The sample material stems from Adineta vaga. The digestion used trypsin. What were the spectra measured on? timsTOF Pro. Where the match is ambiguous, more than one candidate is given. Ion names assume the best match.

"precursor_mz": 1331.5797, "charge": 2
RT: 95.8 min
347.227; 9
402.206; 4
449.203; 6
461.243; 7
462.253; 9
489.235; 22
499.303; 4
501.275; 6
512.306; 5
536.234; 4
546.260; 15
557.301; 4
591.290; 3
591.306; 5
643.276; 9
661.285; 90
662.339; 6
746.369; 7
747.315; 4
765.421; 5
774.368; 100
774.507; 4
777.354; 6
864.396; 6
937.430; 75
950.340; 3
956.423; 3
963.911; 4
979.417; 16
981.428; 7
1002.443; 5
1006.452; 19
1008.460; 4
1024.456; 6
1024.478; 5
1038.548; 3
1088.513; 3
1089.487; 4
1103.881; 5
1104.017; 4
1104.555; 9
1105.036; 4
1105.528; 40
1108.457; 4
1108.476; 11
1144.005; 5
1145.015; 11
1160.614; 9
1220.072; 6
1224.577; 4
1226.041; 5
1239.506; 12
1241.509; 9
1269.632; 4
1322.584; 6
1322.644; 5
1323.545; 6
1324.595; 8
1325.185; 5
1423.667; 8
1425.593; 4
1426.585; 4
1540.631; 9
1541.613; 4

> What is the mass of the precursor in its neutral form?
Taking the proton mass 1.00728 off the m/z and then multiplying by 2 gives 2661.145 Da.

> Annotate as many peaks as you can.
347.227: y3; 449.203: int YLGD; 461.243: a4; 462.253: y4; 489.235: b4; 546.260: b5; 591.306: y5; 643.276: b6-H2O; 661.285: b6; 662.339: y6; 746.369: a7; 774.368: b7; 777.354: y7; 864.396: y8; 937.430: b8; 979.417: y9; 1006.452: b9-H2O; 1024.456: b9; 1105.528: b10-H2O; 1108.457: y10; 1144.005: y20 2+; 1239.506: y11; 1322.584: prec-H2O 2+; 1423.667: b12; 1425.593: y12; 1426.585: y12 isotope

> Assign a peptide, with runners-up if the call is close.
[-17.0265]-QTYLGDLYSVNWMEDSDAEDISK
Certainty: 99%

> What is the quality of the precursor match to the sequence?
Theoretical m/z = 1331.5787, thus error = +0.8 ppm.

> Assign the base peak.
That peak, m/z 774.368, is b7: the first 7 residues (QTYLGDL), charge 1+.

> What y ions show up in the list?
y3, y4, y5, y6, y7, y8, y9, y10, y11, y12 and y20.

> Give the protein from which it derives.
Hemoglobinase (EDS130_LOCUS20008, A0A815B213, Adineta ricciae), residues 222 to 244.